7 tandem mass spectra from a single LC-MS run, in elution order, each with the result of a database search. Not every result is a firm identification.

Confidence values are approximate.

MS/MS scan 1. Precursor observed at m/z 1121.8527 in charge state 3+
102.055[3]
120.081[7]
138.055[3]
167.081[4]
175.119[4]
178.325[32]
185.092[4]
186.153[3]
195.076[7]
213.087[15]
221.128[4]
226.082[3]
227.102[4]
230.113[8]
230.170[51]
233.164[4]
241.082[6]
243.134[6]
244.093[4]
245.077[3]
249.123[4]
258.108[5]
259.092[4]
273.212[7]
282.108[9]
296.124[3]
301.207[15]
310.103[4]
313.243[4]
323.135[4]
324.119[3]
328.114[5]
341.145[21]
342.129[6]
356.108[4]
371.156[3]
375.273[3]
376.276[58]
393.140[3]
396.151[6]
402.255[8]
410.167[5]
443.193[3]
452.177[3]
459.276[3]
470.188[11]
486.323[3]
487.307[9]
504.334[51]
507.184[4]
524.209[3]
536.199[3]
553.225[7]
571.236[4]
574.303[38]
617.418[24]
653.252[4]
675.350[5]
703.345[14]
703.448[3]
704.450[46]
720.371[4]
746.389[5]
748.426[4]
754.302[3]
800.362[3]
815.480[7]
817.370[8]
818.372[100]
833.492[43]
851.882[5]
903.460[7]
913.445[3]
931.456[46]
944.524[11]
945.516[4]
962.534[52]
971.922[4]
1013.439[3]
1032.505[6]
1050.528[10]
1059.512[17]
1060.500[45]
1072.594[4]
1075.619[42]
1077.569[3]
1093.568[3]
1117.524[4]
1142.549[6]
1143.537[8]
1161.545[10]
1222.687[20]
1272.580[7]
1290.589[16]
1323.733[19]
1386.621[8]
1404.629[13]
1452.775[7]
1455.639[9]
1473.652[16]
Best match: (tmt)-ATGDEDLQ(deam)T(ph)ENSPDQETFLEESLQK(tmt)
Match probability: 0.55
Could also be: (tmt)-ATGDEDLQT(ph)EN(deam)SPDQETFLEESLQK(tmt) (0.30)
Source protein: Isoform 3 of Titin (Ttn, A2ASS6-3)
Precursor neutral mass: 3362.536 Da
Interpreted peaks (best match):
376.276,y1
504.334,y2
617.418,y3
704.450,y4
833.492,y5
962.534,y6
1075.619,y7
1222.687,y8
1323.733,y9
1452.775,y10
301.207,b1
402.255,b2
459.276,b3
574.303,b4
703.345,b5
818.372,b6
931.456,b7
1060.500,b8
486.323,y2-H2O
487.307,y2-NH3
815.480,y5-H2O
944.524,y6-H2O
945.516,y6-NH3
800.362,b6-H2O
913.445,b7-H2O
1143.537,b9-H3PO4
1272.580,b10-H3PO4
1386.621,b11-H3PO4
1473.652,b12-H3PO4
273.212,a1
675.350,a5
903.460,a7
1032.505,a8
167.081,internal SP-H2O
185.092,internal SP
213.087,internal PD
221.128,internal TF-CO
226.082,internal EN-H2O
230.113,internal QE-CO
241.082,internal EE-H2O
243.134,internal LQ(deam)
244.093,internal EN
245.077,internal DE
249.123,internal TF
258.108,internal QE
259.092,internal EE
341.145,internal PDQ
470.188,internal PDQE
571.236,internal PDQET
102.055,immonium E
120.081,immonium F
230.170,tag ion

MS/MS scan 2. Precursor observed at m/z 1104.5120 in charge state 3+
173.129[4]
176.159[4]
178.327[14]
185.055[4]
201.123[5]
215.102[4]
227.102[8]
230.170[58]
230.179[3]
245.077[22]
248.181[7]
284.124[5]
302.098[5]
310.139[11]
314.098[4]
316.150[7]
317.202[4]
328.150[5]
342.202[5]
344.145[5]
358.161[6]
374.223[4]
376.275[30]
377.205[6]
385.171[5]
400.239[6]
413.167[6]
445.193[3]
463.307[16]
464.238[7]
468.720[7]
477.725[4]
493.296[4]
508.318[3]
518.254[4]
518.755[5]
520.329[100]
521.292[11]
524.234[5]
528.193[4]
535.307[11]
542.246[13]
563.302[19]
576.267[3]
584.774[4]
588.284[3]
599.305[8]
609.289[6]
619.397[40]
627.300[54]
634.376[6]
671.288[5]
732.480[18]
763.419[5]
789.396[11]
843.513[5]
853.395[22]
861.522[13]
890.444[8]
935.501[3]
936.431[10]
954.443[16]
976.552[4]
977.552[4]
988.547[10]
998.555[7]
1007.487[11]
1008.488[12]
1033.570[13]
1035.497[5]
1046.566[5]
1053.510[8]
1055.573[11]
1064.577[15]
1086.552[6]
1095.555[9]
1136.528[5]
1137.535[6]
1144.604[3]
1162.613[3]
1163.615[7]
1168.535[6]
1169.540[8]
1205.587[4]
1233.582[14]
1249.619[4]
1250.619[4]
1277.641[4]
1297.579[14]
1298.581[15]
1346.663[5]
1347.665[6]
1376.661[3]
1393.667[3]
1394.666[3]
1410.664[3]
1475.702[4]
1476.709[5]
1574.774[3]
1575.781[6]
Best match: (tmt)-M(ox)SYPETVDEILDVS(ph)EDEGDELVGSK(tmt) via the M+1 peak
Match probability: 0.99
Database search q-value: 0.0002
Source protein: Ankyrin-1 (Ank1, Q02357)
Precursor neutral mass: 3310.514 Da (M+1 peak)
Interpreted peaks:
376.275,y1
463.307,y2
520.329,y3
619.397,y4
732.480,y5
861.522,y6
976.552,y7
1033.570,y8
1162.613,y9
1277.641,y10
377.205,b1
464.238,b2
627.300,b3
853.395,b5
954.443,b6
1053.510,b7
1168.535,b8
1297.579,b9
1410.664,b10
843.513,y6-H2O
1144.604,y9-H2O
1475.702,y12-H3PO4
1574.774,y13-H3PO4
400.239,b2-CH4SO
563.302,b3-CH4SO
609.289,b3-H2O
789.396,b5-CH4SO
890.444,b6-CH4SO
936.431,b6-H2O
1035.497,b7-H2O
1233.582,b9-CH4SO
1346.663,b10-CH4SO
599.305,a3
173.129,internal TV-CO
201.123,internal TV
215.102,internal VD
227.102,internal PE
245.077,internal DE
302.098,internal DEG
310.139,internal PET-H2O
316.150,internal TVD
328.150,internal PET
342.202,internal ILD
344.145,internal VDE
358.161,internal DEI
445.193,internal ETVD
542.246,internal PETVD
671.288,internal PETVDE
230.170,tag ion
977.552,y7+i
1163.615,y9+i
1169.540,b8+i
1298.581,b9+i
1347.665,b10-CH4SO+i
1476.709,y12-H3PO4+i
1575.781,y13-H3PO4+i

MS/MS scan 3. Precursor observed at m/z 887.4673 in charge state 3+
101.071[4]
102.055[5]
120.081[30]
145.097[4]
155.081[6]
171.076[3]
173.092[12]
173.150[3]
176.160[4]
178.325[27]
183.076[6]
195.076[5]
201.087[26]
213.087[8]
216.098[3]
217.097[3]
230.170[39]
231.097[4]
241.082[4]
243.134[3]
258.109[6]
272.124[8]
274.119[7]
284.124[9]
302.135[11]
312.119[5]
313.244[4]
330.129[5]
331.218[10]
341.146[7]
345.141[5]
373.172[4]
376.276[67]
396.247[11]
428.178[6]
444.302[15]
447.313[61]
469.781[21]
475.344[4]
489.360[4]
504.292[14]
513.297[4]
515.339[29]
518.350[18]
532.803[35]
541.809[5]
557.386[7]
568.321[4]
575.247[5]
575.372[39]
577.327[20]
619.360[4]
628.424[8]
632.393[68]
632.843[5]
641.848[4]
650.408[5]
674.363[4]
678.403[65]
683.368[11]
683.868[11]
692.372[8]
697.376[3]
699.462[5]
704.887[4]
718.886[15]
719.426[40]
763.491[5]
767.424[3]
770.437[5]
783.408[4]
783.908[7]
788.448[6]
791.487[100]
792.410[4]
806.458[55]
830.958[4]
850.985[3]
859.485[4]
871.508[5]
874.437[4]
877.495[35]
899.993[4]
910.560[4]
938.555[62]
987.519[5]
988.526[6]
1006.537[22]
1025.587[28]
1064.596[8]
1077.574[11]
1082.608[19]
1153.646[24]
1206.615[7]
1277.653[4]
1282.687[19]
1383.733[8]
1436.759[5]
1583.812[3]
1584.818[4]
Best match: (tmt)-TLAYLFSGAQ(deam)TAEAEASSGGAAK(tmt)
Match probability: 0.99
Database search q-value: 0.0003
Source protein: Myosin-2 (Myh2, G3UW82)
Precursor neutral mass: 2659.380 Da
Interpreted peaks:
376.276,y1
447.313,y2
518.350,y3
575.372,y4
632.393,y5
719.426,y6
806.458,y7
877.495,y8
1006.537,y9
1077.574,y10
1206.615,y11
1277.653,y12
331.218,b1
444.302,b2
515.339,b3
678.403,b4
791.487,b5
938.555,b6
1025.587,b7
1082.608,b8
1153.646,b9
1282.687,b10
1383.733,b11
1583.812,b13
788.448,y7-H2O
859.485,y8-H2O
988.526,y9-H2O
1064.596,b8-H2O
1436.759,b12-H2O
650.408,a4
763.491,a5
910.560,a6
145.097,internal TA-CO
155.081,internal TA-H2O
173.092,internal TA
201.087,internal AQ(deam)
213.087,internal Q(deam)T-H2O
216.098,internal SGA
231.097,internal Q(deam)T
258.109,internal GAQ(deam)
272.124,internal AEA
284.124,internal AQ(deam)T-H2O
302.135,internal AQ(deam)T
312.119,internal EAE-H2O
330.129,internal EAE
345.141,internal SGAQ(deam)
373.172,internal AQ(deam)TA
102.055,immonium E
120.081,immonium F
230.170,tag ion
1584.818,b13+i

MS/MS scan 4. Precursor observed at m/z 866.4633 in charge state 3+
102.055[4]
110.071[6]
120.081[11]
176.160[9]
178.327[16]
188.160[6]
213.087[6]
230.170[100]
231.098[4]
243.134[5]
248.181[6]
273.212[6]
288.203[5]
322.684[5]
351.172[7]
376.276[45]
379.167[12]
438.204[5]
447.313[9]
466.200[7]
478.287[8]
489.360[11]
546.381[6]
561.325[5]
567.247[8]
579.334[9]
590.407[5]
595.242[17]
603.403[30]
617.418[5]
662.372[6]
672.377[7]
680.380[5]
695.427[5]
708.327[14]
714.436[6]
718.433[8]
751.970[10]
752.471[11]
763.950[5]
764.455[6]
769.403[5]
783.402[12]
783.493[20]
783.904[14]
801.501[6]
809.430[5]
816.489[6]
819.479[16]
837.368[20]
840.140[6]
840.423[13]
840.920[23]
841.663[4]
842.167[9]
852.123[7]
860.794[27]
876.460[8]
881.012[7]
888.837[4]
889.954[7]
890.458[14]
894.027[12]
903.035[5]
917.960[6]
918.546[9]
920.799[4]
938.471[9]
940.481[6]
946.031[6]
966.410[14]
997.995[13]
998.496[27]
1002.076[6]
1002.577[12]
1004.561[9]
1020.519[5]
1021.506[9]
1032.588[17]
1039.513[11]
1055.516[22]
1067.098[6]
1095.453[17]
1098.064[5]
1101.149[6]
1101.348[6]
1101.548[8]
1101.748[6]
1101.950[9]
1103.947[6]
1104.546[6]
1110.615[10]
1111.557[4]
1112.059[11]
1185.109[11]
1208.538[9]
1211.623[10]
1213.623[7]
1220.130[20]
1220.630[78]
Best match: (tmt)-C(mmts)SELEEELK(tmt)NVTN(deam)NLK(tmt)
Match probability: 0.99
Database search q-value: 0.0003
Source protein: Tropomyosin alpha-3 chain (Tpm3, P21107)
Precursor neutral mass: 2596.368 Da
Interpreted peaks:
376.276,y1
489.360,y2
603.403,y3
718.433,y4
819.479,y5
918.546,y6
1032.588,y7
695.427,y8^2
751.970,y9^2
816.489,y10^2
881.012,y11^2
1002.076,y13^2
379.167,b1
466.200,b2
595.242,b3
708.327,b4
837.368,b5
966.410,b6
1095.453,b7
1208.538,b8
783.402,b9^2
840.423,b10^2
889.954,b11^2
940.481,b12^2
997.995,b13^2
1111.557,b15^2
351.172,a1
438.204,a2
567.247,a3
860.794,prec-NH3^3
714.436,internal ELK(tmt)N
102.055,immonium E
230.170,tag ion
752.471,y9^2+i
783.904,b9^2+i
840.920,b10^2+i
890.458,b11^2+i
998.496,b13^2+i
1002.577,y13^2+i
1112.059,b15^2+i

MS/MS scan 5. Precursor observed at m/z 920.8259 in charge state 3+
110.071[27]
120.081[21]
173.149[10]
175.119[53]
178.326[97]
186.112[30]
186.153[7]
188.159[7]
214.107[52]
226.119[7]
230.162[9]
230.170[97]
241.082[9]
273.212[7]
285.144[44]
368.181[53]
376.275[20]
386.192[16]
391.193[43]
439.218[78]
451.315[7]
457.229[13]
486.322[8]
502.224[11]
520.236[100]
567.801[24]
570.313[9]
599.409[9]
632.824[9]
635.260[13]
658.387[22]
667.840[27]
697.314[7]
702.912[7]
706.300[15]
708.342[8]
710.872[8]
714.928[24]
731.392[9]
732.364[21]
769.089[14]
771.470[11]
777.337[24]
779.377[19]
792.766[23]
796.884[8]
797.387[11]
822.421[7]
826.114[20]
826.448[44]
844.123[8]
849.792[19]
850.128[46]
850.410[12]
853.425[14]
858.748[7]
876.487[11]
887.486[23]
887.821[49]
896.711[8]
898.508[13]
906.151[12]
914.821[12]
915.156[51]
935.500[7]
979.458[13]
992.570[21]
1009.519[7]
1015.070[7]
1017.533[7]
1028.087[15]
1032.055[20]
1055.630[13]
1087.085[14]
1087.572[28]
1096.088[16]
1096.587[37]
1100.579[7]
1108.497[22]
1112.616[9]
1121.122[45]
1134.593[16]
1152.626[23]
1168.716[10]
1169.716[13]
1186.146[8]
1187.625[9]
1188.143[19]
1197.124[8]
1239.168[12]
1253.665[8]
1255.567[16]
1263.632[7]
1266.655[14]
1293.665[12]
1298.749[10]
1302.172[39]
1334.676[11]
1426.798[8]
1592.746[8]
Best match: (tmt)-LATALQK(succ)LEEAEK(tmt)AADESER
Match probability: 0.85
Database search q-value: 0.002
Precursor neutral mass: 2759.456 Da
Interpreted peaks:
175.119,y1
391.193,y3
520.236,y4
635.260,y5
706.300,y6
777.337,y7
1134.593,y8
567.801,y8^2
1263.632,y9
1334.676,y10
667.840,y10^2
732.364,y11^2
1592.746,y12
796.884,y12^2
853.425,y13^2
1055.630,b7
1168.716,b8
1426.798,b10
992.570,b13^2
1028.087,b14^2
1121.122,b16^2
502.224,y4-H2O
1112.616,b16-NH3^2
914.821,prec-H2O^3
915.156,prec-NH3^3
230.170,tag ion
797.387,y12^2+i
1169.716,b8+i

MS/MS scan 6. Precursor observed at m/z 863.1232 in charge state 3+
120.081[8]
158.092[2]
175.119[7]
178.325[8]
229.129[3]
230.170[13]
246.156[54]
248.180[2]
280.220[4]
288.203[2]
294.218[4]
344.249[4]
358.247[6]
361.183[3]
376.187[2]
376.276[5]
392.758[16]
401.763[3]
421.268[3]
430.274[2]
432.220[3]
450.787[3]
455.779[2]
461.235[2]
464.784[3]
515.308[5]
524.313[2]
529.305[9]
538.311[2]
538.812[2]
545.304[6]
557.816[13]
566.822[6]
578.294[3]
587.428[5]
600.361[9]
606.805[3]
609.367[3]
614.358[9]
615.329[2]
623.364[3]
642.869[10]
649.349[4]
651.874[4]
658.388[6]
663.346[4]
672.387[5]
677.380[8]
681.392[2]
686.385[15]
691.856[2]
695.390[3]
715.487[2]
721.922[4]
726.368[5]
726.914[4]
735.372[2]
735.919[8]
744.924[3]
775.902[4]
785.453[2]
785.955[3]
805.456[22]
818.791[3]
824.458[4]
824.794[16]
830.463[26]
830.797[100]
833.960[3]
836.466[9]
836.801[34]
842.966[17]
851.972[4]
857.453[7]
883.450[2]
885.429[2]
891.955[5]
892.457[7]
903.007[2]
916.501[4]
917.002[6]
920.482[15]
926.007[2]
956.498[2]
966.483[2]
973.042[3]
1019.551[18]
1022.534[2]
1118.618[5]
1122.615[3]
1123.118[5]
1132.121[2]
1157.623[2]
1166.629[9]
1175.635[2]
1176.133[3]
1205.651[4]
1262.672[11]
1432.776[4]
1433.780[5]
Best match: (tmt)-K(tmt)QSGSEGLGS(ph)VVDFLLAN(deam)AR
Match probability: 0.90
Source protein: Mitochondrial dynamics protein MID49 (Mief2, Q5NCS9)
Precursor neutral mass: 2586.348 Da
Interpreted peaks:
175.119,y1
246.156,y2
361.183,y3
432.220,y4
545.304,y5
658.388,y6
805.456,y7
920.482,y8
1019.551,y9
1118.618,y10
587.428,b1
294.218,b1^2
715.487,b2
358.247,b2^2
401.763,b3^2
430.274,b4^2
538.311,b6^2
566.822,b7^2
623.364,b8^2
651.874,b9^2
735.372,b10^2
891.955,b13^2
158.092,y1-NH3
229.129,y2-NH3
392.758,b3-H2O^2
421.268,b4-H2O^2
464.784,b5-H2O^2
529.305,b6-H2O^2
557.816,b7-H2O^2
614.358,b8-H2O^2
642.869,b9-H2O^2
686.385,b10-H3PO4^2
726.368,b10-H2O^2
735.919,b11-H3PO4^2
775.902,b11-H2O^2
785.453,b12-H3PO4^2
842.966,b13-H3PO4^2
883.450,b13-NH3^2
916.501,b14-H3PO4^2
973.042,b15-H3PO4^2
1122.615,b18-H3PO4^2
830.463,prec-H3PO4^3
857.453,prec-NH3^3
376.187,internal DFL
120.081,immonium F
230.170,tag ion
538.812,b6^2+i
785.955,b12-H3PO4^2+i
892.457,b13^2+i
917.002,b14-H3PO4^2+i
1123.118,b18-H3PO4^2+i

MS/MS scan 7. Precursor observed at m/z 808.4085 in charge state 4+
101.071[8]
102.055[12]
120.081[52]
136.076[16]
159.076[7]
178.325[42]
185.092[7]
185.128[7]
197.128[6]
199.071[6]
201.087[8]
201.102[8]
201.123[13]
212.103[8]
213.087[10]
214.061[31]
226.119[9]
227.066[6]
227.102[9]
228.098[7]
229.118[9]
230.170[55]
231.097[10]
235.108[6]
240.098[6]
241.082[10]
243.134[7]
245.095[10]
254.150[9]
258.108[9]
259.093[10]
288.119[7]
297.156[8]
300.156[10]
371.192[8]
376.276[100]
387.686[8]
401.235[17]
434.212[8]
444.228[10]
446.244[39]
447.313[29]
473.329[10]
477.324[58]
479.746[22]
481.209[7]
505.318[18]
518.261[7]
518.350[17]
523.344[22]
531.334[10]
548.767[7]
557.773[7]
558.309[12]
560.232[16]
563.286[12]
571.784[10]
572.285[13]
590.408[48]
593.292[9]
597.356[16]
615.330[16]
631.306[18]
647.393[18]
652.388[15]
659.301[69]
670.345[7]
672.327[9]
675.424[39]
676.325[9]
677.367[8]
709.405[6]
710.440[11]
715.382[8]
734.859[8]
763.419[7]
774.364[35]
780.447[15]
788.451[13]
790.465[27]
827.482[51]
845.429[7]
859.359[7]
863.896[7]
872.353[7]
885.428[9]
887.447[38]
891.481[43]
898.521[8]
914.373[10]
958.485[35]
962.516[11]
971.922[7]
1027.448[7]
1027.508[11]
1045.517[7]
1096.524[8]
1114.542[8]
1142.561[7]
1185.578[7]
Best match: (tmt)-TSLY(ph)LASSASAEFFADIALAPM(ox)EAAK(tmt) via the M+1 peak
Match probability: 0.90
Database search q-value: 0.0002
Source protein: Solute carrier family 25 member 3 (Slc25a3, Q8VEM8)
Precursor neutral mass: 3229.605 Da (M+1 peak)
Interpreted peaks:
376.276,y1
447.313,y2
518.350,y3
647.393,y4
891.481,y6
446.244,y6^2
962.516,y7
531.334,b3
774.364,b4
887.447,b5
958.485,b6
1045.517,b7
827.482,y6-CH4SO
898.521,y7-CH4SO
1027.508,b7-H2O
1114.542,b8-H2O
1185.578,b9-H2O
288.119,internal SAE
300.156,internal ADI
371.192,internal ADIA
481.209,internal FFAD
102.055,immonium E
120.081,immonium F
136.076,immonium Y
230.170,tag ion

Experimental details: Organism of origin: Mus musculus. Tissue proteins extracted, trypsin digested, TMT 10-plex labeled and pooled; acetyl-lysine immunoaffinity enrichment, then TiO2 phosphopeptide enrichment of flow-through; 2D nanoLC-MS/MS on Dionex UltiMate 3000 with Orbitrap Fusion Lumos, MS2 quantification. The sample: strain: C57BL/6J; material: quadriceps muscle; extract: TiO2 phosphopeptide enrichment (acetyl-lysine flow-through); sex: male; mixed groups: young, aged, aged + Corylin, pooled reference. Peptides were produced with trypsin as the protease. The instrument used was Orbitrap Fusion Lumos.